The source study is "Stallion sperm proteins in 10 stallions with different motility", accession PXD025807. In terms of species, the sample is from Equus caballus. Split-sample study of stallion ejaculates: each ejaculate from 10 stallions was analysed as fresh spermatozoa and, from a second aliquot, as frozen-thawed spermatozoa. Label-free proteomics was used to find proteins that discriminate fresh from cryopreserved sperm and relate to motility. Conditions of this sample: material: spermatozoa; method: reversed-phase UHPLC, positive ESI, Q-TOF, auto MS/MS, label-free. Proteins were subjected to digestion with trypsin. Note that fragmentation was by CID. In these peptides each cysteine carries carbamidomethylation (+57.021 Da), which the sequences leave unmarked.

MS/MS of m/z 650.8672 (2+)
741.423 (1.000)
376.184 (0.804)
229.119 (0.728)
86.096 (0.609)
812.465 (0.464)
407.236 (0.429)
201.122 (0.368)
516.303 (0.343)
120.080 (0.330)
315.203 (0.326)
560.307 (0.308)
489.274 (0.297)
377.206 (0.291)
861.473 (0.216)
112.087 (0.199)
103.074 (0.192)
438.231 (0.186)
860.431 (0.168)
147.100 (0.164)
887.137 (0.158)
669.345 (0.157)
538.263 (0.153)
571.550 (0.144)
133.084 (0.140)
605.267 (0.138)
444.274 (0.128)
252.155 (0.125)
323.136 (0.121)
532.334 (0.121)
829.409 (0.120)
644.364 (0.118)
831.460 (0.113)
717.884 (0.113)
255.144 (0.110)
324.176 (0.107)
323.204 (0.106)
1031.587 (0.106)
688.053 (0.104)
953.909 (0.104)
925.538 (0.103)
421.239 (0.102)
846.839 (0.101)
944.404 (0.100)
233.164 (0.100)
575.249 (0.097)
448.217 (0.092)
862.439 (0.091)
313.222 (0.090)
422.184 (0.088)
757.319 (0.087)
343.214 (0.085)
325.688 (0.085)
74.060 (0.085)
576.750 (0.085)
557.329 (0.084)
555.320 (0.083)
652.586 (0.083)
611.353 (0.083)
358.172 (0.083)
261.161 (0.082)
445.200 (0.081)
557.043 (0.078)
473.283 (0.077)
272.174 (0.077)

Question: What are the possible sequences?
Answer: DLFLAPSTLAPR
Conf.: 99%

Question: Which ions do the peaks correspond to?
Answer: 74.06 imm(T), 86.10 imm(L/I), 112.09 imm(R-NH3), 120.08 imm(F), 201.12 a2, 229.12 b2, 233.16 int. LF-CO, 255.14 y2-NH3, 261.16 int. LF, 272.17 y2, 343.21 y3, 358.17 b3-H2O, 376.18 b3, 489.27 b4, 560.31 b5, 644.36 y6, 741.42 y7, 812.47 y8, 925.54 y9

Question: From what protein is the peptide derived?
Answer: Uncharacterized protein (LOC100059596, A0A3Q2HJS7), residues 365 to 376; the same sequence is also encoded elsewhere (other genes: 2).

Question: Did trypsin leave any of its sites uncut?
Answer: None.

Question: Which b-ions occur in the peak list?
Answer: b2, b3, b4 and b5.

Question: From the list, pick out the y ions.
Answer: y2, y3, y6, y7, y8 and y9.